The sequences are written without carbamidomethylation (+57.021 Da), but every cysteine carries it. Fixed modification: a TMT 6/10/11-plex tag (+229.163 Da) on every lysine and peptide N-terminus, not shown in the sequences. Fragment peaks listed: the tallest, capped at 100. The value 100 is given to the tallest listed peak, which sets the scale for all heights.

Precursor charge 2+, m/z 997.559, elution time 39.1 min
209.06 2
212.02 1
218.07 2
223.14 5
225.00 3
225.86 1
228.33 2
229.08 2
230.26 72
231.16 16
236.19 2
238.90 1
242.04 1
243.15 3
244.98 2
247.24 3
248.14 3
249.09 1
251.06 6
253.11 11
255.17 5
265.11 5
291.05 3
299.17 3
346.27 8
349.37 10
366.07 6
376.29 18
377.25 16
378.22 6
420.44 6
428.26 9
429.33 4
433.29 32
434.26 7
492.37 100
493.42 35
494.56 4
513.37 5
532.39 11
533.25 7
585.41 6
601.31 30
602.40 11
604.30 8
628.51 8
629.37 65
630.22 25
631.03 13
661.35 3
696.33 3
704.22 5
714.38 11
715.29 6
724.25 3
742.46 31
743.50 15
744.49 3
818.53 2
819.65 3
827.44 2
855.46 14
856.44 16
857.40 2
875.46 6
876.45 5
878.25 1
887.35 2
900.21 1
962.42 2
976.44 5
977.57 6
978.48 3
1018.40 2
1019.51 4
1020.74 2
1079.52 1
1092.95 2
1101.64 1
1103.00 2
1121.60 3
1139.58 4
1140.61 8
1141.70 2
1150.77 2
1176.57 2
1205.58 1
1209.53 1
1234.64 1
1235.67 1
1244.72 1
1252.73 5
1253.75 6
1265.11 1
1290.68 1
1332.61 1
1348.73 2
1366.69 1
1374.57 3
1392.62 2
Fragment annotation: 492.37 is b2, 629.37 is b3, 493.42 is b2 iso1, 433.29 is y2, 742.46 is b4, 601.31 is a3, 630.22 is b3 iso1, 376.29 is y1, 377.25 is b1, 743.50 is b4 iso1, 855.46 is b5, 714.38 is a4, 532.39 is y3, 349.37 is a1, 434.26 is y2 iso1, 585.41 is y4-H2O, 378.22 is b1 iso1, 875.46 is y7, 1252.73 is y10, 1139.58 is y9, 1121.60 is y9-H2O, 818.53 is y6, 827.44 is a5, 1101.64 is b7-H2O, 1290.68 is b9
Peptide matches: {"FDHILYTGNTAVGK": "99%"}
PTMs: only the fixed ones | Monoisotopic mass: 1993.1039 Da | Share of listed intensity explained: 56% | Cleavages seen: 11 of 13 | Measured neutral mass: 1993.103 Da

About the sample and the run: The analysed material came from Mus musculus. Mice were treated with chemotherapy (doxorubicin, cyclophosphamide and paclitaxel) to relate intestinal inflammation, gut microbiome changes and cognitive changes. Proteins were quantified in one TMT multiplex combining treated and control samples, split into basic-pH super-fractions. Digestion protease: trypsin. Instrument | Orbitrap Eclipse. Fragment m/z values are accurate only to about 0.5.